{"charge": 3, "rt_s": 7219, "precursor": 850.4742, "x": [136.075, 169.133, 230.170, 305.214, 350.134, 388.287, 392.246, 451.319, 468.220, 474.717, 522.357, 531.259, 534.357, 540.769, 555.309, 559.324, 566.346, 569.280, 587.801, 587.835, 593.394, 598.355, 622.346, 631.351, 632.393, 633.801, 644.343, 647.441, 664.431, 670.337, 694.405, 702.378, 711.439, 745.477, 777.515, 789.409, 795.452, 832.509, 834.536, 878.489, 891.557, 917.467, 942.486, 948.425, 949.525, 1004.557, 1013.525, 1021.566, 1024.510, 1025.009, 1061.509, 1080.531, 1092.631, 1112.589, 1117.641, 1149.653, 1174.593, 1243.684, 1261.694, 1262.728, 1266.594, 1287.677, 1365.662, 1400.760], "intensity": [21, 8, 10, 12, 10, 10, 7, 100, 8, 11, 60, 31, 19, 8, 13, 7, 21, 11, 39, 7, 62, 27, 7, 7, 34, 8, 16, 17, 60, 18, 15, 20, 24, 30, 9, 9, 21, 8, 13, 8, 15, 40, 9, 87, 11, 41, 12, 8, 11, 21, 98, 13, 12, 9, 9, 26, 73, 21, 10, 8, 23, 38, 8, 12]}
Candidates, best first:
  (+304.21)-SYDYDLIIIGGGSGGLAAAK(+304.21) | confident, 99%
Modified residues: a TMTpro tag on the N-terminus and a TMTpro tag on K20 | Formula: C103[13C]14H187N23[15N]4O35 | Calculated mass: 2548.4034 Da | Mass error: -1.0 ppm | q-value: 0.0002 | Species: Homo sapiens | Precursor neutral mass: 2548.401 Da | Stretches of unproven order: Y4-D5, G11-S13
Interpreted peaks:
136.08: Y immonium
305.21: tag ion
392.25: b1
451.32: y1
522.36: y2
555.31: b2
593.39: y3
664.43: y4
670.34: b3
777.52: y5
834.54: y6
891.56: y7
948.43: b5
1061.51: b6
1092.63: y10
1149.65: y11
1174.59: b7
1262.73: y12
1287.68: b8
1400.76: b9
Probably mixed in: (+304.21)-SYFSQYGEVVDC(+57.02)VIM(+15.99)K(+304.21), 3+, precursor 850.44. Ions: y2 598.36, b3 702.38, y3 711.44, b4 789.41, b5 917.47, b6 1080.53, b8 1266.59, b9 1365.66

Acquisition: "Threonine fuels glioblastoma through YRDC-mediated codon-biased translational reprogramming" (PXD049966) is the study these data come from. The material is from Homo sapiens. The study asks how threonine and the tRNA t6A-modifying enzyme YRDC support elevated translation in glioblastoma stem cells. Proteomes of patient-derived glioblastoma stem cells grown in control or threonine-altered medium were compared using multiplexed TMTpro labelling. Sample conditions: strain: GSC456; material: glioblastoma stem cells; health: glioblastoma; fraction: 04. Protein cleavage by trypsin. Fragmentation by HCD; spectra measured on Orbitrap Fusion Lumos.